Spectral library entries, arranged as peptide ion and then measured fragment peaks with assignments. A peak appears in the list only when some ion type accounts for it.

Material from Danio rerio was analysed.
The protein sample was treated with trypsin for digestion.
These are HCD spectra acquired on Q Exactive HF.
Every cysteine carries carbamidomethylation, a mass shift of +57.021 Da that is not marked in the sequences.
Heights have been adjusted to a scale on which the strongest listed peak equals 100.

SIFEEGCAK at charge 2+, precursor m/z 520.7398
120.08 56 F immonium
129.10 39 y1-H2O
130.09 15 y1-NH3
147.11 33 y1
173.13 100 a2
201.12 44 b2
233.17 17 int. IF-CO
249.12 19 int. FE-CO
261.16 37 int. IF
277.12 11 int. FE
435.20 14 y4
564.25 30 y5
693.29 22 y6
840.36 66 y7
Certainty: 0.99